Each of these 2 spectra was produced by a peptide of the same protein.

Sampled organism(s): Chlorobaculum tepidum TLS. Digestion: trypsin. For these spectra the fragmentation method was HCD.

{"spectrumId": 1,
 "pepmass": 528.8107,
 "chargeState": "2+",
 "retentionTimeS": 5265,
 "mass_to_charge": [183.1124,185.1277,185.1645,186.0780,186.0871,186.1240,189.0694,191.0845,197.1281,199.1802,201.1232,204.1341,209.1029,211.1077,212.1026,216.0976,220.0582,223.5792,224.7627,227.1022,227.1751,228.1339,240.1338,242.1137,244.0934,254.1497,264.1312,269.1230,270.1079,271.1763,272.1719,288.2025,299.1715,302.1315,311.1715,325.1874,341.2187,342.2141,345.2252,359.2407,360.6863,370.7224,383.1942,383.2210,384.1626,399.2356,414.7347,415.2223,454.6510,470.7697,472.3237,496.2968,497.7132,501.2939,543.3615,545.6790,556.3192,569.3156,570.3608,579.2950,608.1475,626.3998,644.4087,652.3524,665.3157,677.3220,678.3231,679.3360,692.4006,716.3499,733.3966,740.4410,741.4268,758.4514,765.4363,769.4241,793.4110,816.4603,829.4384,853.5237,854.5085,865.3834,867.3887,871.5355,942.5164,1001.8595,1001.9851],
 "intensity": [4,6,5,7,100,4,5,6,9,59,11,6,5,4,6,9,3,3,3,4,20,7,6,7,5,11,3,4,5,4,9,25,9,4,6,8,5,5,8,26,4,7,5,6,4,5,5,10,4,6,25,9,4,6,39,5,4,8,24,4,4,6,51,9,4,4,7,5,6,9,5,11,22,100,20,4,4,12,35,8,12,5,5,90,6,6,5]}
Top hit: GQLNTAIAIR, 0.99
Fragment matches: 758.4514 [y7], 186.0871 [b2], 871.5355 [y8], 644.4087 [y6], 543.3615 [y5], 359.2407 [y3], 288.2025 [y2], 472.3237 [y4], 741.4268 [y7-NH3], 854.5085 [y8-NH3], 740.4410 [y7-H2O], 216.0976 [internal NT], 299.1715 [b3], 853.5237 [y8-H2O], 370.7224 [y7-H2O^2], 228.1339 [internal LN], 626.3998 [y6-H2O], 185.1277 [internal AI], 342.2141 [y3-NH3], 769.4241 [b8], 271.1763 [a3]

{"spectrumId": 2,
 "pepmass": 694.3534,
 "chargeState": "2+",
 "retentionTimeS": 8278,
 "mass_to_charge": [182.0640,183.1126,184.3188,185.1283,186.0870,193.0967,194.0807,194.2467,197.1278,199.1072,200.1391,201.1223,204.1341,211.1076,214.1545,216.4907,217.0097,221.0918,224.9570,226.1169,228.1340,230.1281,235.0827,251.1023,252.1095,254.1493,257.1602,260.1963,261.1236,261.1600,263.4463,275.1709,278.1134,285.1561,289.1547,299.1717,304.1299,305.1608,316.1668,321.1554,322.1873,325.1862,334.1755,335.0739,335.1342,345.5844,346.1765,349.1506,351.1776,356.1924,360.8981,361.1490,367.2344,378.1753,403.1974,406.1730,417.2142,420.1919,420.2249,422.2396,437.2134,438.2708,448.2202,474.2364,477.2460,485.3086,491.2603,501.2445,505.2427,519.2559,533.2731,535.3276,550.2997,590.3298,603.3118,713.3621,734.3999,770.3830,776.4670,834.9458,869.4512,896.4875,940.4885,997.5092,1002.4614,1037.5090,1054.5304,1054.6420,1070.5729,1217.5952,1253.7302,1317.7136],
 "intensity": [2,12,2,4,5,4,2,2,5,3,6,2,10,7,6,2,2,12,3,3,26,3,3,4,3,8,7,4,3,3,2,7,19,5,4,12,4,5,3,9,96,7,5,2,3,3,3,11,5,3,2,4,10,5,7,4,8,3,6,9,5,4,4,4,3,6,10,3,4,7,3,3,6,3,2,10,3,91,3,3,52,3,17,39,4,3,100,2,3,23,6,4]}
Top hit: GLYGGAVGYLDFR, 0.99
Fragment matches: 1054.5304 [y10], 322.1873 [y2], 770.3830 [y6], 869.4512 [y7], 997.5092 [y9], 1217.5952 [y11], 278.1134 [internal YGG], 940.4885 [y8], 221.0918 [internal YG], 349.1506 [internal YGGA], 713.3621 [y5], 491.2603 [a6], 519.2559 [b6], 550.2997 [y4], 420.2249 [a5], 334.1755 [b3], 186.0870 [internal GGA], 285.1561 [internal GGAV], 305.1608 [y2-NH3], 437.2134 [y3], 193.0967 [internal YG-CO], 448.2202 [b5], 1037.5090 [y10-NH3], 533.2731 [y4-NH3], 316.1668 [b3-H2O], 420.1919 [y3-NH3], 501.2445 [b6-H2O]
Probable co-eluting peptide: LNAIVNHPTM(ox)PVQIIFAGK (3+, m/z 693.72): 204.1341 [y2], 228.1340 [b2], 275.1709 [y3], 299.1717 [b3], 422.2396 [y4], 535.3276 [y5], 776.4670 [y7]

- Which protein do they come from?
  Anthranilate synthase component 1 (trpE, Q8KCH3).

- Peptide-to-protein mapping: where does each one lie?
  GLYGGAVGYLDFR (434-446), GQLNTAIAIR (447-456).

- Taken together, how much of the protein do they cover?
  Residue count: 23 covered of 504 total (5%).